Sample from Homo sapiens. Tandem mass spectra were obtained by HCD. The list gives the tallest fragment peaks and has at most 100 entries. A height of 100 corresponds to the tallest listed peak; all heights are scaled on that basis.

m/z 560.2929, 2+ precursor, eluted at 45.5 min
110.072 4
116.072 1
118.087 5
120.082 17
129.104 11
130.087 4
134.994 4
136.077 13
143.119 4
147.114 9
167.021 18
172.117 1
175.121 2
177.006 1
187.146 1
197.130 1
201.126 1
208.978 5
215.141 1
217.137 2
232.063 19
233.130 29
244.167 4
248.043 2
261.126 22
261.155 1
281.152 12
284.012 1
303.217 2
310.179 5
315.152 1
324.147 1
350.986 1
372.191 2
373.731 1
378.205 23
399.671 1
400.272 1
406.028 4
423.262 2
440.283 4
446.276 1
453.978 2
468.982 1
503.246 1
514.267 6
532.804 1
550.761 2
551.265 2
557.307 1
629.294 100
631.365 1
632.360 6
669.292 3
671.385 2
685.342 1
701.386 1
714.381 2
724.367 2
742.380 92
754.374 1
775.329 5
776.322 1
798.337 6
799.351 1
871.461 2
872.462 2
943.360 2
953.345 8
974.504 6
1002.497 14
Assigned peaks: 118.087 (y1 +V), 281.152 (y2 +Y), 378.205 (y3 +P), 514.267 (b4), 629.294 (b5 +D), 315.152 (b5 2+), 742.380 (b6 +I), 1002.497 (b8 +PY), 724.367 (b6-H2O), 714.381 (a6), 974.504 (a8), 233.130 (PY-CO internal), 261.126 (PY internal), 136.077 (imm(Y))
Proposed peptide: RDIEDIPYV
Confidence in the match: favoured